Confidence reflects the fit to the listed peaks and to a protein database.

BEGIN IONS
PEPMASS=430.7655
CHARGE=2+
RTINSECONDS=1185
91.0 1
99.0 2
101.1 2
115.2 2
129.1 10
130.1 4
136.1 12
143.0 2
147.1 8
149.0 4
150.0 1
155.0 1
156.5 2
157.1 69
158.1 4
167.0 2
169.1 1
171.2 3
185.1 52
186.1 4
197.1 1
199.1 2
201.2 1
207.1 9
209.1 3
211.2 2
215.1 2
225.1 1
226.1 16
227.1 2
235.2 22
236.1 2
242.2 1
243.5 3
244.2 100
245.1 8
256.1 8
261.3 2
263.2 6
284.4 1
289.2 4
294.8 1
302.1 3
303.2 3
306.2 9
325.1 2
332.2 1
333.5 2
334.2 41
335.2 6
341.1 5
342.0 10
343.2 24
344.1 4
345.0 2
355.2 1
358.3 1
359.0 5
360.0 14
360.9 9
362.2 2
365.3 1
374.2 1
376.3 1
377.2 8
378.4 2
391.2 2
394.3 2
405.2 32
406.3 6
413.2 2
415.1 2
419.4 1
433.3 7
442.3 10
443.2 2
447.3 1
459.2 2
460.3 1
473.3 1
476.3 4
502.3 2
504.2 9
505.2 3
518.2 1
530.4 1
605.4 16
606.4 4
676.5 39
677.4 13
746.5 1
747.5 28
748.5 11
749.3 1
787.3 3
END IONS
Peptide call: LAAYVVPK (0.99)
PTMs: none; Formula: C42H69N9O10; Theoretical neutral mass: 859.5167 Da; Precursor mass error: -0.3 ppm; Neutral mass: 859.516 Da; Order taken from the database: none
Ion assignments: y1 +K 147.1; y2 +P 244.2; y3 +V 343.2; y4 +V 442.3; y5 +Y 605.4; y6 +A 676.5; y7 +A 747.5; b2 +LA 185.1; b3 +A 256.1; y1-H2O 129.1; y2-H2O 226.1; a2 157.1; immonium Y 136.1; y4 isotope 443.2; y5 isotope 606.4; y6 isotope 677.4; y7 isotope 748.5

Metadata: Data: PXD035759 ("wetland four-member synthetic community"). Sample conditions: organism: Ruminiclostridium cellulolyticum + Desulfovibrio vulgaris + Methanospirillum hungatei + Methanosaeta concilii; strain: H10 + Hildenborough + JF-1 + GP6; material: cells (quad-culture cell pellet); medium: modified VM medium with 10 g/L cellulose. The proteins underwent trypsin digestion. Tandem mass spectra were obtained on LTQ Orbitrap Elite by means of HCD fragmentation. The fragment scans are low resolution (about ±0.5 m/z).